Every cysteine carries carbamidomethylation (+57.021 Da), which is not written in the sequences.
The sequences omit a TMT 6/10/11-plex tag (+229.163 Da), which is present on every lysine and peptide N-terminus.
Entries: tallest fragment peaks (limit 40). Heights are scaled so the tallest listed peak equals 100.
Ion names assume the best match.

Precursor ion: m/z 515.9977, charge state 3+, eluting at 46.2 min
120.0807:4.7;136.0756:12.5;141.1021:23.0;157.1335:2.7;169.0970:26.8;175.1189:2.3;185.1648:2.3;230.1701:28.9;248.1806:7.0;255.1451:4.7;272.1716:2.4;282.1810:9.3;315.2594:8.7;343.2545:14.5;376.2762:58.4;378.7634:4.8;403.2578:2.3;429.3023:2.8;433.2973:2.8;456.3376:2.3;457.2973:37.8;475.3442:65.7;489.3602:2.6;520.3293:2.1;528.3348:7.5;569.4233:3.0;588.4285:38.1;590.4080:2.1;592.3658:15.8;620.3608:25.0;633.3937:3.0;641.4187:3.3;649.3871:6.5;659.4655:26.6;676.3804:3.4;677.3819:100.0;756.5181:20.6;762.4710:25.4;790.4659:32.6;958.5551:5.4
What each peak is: y1 = 376.2762, y2 = 475.3442, y3 = 588.4285, y4 = 659.4655, y5 = 756.5181, y5(2+) = 378.7634, b1 = 343.2545, b2 = 457.2973, b3 = 620.3608, b4 = 677.3819, b5 = 790.4659, b7 = 958.5551, a1 = 315.2594, a2 = 429.3023, a3 = 592.3658, a4 = 649.3871, a5 = 762.4710, int PA-CO = 141.1021, int PA = 169.0970, int IPA = 282.1810, immonium Y = 136.0756, tag ion = 230.1701
Proposed peptide: LNYGIPAIVK (prob. 0.99)
Mods: only the fixed ones | Share of listed intensity explained: 91% | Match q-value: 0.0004 | Source protein: Junction plakoglobin (Jup, Q6P0K8) | Species: Rattus norvegicus | Order not fixed by the main ion series: none

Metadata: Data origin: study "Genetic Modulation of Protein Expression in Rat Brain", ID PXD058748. The sample material stems from Rattus norvegicus. Sample conditions: material: whole brain. The digestion used trypsin. Mass spectrometer Orbitrap Fusion, fragmentation HCD.